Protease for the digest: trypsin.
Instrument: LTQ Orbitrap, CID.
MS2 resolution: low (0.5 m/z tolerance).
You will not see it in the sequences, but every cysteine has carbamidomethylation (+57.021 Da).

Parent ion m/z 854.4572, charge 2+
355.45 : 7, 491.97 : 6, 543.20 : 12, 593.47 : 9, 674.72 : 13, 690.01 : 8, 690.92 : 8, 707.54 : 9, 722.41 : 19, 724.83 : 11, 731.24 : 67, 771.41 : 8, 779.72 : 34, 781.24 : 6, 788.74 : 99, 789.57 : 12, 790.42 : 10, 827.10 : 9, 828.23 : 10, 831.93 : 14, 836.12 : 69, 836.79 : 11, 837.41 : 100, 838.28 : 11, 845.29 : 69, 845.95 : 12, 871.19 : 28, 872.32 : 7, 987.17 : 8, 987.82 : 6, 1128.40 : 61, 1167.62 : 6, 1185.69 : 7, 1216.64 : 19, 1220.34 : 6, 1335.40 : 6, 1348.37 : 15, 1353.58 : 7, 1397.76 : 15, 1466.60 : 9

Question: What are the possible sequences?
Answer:
1. KLLHTEDYKGYLDL | secure

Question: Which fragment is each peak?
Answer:
871.19,y7
1216.64,y10 +TED
1353.58,y11 +H
1466.60,y12 +L
355.45,b3 +KLL
593.47,b5 +HT
722.41,b6 +E
837.41,b7 +D
1128.40,b9 +YK
1185.69,b10 +G
731.24,b12^2 +YL
788.74,b13^2 +D
1335.40,y11-H2O
724.83,y12-H2O^2
1167.62,b10-H2O
845.29,precursor-H2O^2
838.28,b7 13C
872.32,y7 13C